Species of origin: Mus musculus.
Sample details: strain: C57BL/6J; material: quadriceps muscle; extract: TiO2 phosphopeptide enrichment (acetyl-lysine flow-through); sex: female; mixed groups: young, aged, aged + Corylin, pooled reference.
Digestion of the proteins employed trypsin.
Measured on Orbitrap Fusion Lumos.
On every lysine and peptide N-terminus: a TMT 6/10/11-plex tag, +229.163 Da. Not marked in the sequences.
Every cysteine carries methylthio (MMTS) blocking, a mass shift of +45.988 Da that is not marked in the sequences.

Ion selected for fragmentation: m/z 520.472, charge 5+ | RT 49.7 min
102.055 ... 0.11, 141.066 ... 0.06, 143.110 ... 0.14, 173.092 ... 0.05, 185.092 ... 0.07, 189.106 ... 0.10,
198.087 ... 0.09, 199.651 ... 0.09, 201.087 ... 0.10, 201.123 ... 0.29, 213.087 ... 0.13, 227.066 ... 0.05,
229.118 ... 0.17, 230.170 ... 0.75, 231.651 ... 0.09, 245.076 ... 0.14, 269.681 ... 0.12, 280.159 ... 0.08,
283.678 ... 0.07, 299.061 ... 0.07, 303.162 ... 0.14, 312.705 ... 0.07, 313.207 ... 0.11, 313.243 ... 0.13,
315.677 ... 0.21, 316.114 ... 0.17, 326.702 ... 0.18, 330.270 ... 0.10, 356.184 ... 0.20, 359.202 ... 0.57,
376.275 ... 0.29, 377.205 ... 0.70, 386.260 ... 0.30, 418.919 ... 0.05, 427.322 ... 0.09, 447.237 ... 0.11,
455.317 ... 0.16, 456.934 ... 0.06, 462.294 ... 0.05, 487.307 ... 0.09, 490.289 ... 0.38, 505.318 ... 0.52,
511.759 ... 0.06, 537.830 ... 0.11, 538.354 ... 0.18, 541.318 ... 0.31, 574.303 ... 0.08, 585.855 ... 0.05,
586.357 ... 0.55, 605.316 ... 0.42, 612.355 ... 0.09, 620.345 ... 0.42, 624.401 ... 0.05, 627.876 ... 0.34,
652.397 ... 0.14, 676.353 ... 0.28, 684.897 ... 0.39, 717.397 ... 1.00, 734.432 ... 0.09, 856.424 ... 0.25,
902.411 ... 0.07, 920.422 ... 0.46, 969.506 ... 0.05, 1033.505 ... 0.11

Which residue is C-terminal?
The residue is lysine (K).

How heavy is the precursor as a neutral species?
2597.324 Da = 5 × (m/z − 1.00728).

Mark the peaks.
717.397  y4+
230.170  tag ion
377.205  b1+
359.202  y4++
586.357  y6++
505.318  y2+
920.422  b6+
620.345  y3+
605.316  b3+
684.897  y8-H3PO4++
490.289  b2+
627.876  y7-H3PO4++
541.318  b3-CH4SO+
201.123  internal LD-CO
376.275  y1+
676.353  b4+
856.424  b6-CH4SO+
316.114  internal DAE
229.118  internal LD
455.317  internal PK
245.076  internal ED
213.087  internal PD
537.830  y5++
1033.505  b7+
102.055  immonium E
201.087  internal AE
427.322  internal PK-CO
734.432  y9-H3PO4++
612.355  b4-CH4SO+
487.307  y2-H2O+
902.411  b6-H2O+
185.092  internal PD-CO
462.294  a2+
969.506  b7-CH4SO+
173.092  internal AE-CO
227.066  internal ED-H2O

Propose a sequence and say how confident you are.
M(+15.99)LDAEDIVNT(+79.97)PKPDEK
Assignment confidence: secure